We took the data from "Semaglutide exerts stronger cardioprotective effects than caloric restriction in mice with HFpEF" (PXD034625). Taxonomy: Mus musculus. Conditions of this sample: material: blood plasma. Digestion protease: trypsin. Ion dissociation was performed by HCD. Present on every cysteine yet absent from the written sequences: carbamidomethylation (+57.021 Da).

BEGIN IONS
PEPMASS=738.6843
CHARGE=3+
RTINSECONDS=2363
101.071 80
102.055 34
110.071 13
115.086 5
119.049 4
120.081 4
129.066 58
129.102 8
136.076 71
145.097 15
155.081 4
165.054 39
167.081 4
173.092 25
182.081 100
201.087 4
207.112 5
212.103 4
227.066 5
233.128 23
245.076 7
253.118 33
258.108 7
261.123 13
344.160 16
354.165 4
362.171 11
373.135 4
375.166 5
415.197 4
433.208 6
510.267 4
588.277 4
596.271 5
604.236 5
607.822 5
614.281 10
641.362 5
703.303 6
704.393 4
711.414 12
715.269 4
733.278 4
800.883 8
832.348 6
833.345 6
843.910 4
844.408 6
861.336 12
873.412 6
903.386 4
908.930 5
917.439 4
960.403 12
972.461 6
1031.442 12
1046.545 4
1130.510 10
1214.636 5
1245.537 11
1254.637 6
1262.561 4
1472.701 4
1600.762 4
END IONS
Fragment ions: y_1+ +Y = 182.081 | y_2+ +A = 253.118 | y_3+ +T = 354.165 | y_5+ +PY = 614.281 | y_11+ = 1254.637 | b_2+ +GA = 129.066 | b_3+ +E = 258.108 | b_4+ +D = 373.135 | b_8+ = 861.336 | b_9+ +V = 960.403 | b_10+ +A = 1031.442 | b_11+ +V = 1130.510 | b_12+ +D = 1245.537 | b_15+ +KLN = 1600.762 | b_15++ = 800.883 | y_5-H2O+ = 596.271 | b_18-H2O++ = 972.461 | a_2+ = 101.071 | a_8+ = 833.345 | internal TA-CO = 145.097 | internal TA-H2O = 155.081 | internal TA = 173.092 | internal AE = 201.087 | internal NP = 212.103 | internal ED-H2O = 227.066 | internal PY-CO = 233.128 | internal ED = 245.076 | internal PY = 261.123 | internal PYT-H2O = 344.160 | internal PYT = 362.171 | internal NPY = 375.166 | internal PYTA = 433.208 | immonium E = 102.055 | immonium H = 110.071 | immonium Y = 136.076
Candidate: GAEDSTYHVAVDKLNPYTAY
ID confidence: 99%
Mass error: +1.5 ppm
Intensity explained: 78%
Bond coverage: 12 of 19
Peptide ends: one end was not made by the enzyme
Order not fixed by the main ion series: G1-A2, S5-H8, K13-N15, P16-Y17